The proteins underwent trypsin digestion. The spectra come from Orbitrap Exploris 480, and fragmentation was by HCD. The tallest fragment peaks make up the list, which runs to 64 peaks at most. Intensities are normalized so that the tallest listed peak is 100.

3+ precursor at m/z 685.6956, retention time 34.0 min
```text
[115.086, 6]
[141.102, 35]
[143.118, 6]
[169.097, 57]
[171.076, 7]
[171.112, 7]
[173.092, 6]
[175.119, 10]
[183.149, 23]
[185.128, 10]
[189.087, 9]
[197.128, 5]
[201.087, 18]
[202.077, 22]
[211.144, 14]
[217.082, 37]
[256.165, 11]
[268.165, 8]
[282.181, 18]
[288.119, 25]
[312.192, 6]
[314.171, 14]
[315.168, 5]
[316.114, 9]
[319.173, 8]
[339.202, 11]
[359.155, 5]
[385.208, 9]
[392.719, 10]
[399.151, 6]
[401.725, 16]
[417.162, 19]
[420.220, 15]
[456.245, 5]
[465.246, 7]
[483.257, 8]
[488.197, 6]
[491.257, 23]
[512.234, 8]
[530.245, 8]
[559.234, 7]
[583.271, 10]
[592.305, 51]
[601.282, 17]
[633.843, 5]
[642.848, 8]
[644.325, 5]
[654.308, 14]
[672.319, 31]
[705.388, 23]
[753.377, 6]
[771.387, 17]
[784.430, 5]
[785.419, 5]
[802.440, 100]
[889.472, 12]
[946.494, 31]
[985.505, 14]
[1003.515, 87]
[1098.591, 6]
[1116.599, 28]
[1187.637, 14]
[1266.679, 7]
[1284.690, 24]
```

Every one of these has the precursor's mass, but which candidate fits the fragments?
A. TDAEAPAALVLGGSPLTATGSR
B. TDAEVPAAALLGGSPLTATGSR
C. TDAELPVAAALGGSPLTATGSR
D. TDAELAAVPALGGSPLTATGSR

TDAELAAVPALGGSPLTATGSR (D). The number of matched b and y ions is 17 for A, 15 for B, 17 for C and 22 for D.

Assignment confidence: 99%
What each peak is: 175.12 y1+ | 319.17 y3+ | 420.22 y4+ | 491.26 y5+ | 592.31 y6+ | 705.39 y7+ | 802.44 y8+ | 401.73 y8++ | 889.47 y9+ | 946.49 y10+ | 1003.52 y11+ | 1116.60 y12+ | 1187.64 y13+ | 1284.69 y14+ | 642.85 y14++ | 217.08 b2+ | 288.12 b3+ | 417.16 b4+ | 530.25 b5+ | 601.28 b6+ | 672.32 b7+ | 771.39 b8+ | 784.43 y8-H2O+ | 785.42 y8-NH3+ | 392.72 y8-H2O++ | 985.51 y11-H2O+ | 1098.59 y12-H2O+ | 1266.68 y14-H2O+ | 633.84 y14-H2O++ | 399.15 b4-H2O+ | 512.23 b5-H2O+ | 583.27 b6-H2O+ | 654.31 b7-H2O+ | 753.38 b8-H2O+ | 189.09 a2+ | 644.33 a7+ | 141.10 PA-CO internal | 143.12 AV-CO internal | 169.10 PA internal | 171.11 AV internal | 173.09 TA internal | 183.15 PL-CO internal | 185.13 LA internal | 197.13 VP internal | 201.09 AE internal | 211.14 PL internal | 256.17 LAA internal | 268.17 AVP internal | 282.18 PAL internal | 312.19 PLT internal | 314.17 AEL internal | 315.17 LGGS internal | 316.11 DAE internal | 339.20 AAVP internal | 385.21 AELA internal | 483.26 PALGGS internal